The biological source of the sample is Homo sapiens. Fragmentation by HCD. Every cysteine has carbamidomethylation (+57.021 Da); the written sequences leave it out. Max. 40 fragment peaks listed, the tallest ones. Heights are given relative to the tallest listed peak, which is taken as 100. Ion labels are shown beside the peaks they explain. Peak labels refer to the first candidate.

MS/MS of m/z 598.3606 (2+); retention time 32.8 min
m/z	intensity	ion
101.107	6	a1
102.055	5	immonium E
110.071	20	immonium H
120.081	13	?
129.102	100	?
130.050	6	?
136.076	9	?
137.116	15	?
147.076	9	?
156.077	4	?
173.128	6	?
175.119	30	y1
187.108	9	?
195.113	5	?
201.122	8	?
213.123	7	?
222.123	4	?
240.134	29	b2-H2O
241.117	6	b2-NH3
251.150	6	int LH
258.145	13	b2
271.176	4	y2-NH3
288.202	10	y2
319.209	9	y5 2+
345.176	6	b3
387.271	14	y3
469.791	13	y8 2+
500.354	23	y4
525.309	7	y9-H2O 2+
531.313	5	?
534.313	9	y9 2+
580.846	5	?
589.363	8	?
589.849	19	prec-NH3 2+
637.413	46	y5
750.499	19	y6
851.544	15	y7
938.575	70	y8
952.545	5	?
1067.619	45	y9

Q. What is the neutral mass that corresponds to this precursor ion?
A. With 1.00728 as the proton mass, (m/z − 1.00728) × 2 = 1194.707 Da.

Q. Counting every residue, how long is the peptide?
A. It contains 10 residues.

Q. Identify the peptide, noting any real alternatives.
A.
- KESTLHLVLR [0.99]

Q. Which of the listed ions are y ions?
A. y1, y2, y3, y4, y5, y6, y7, y8 and y9.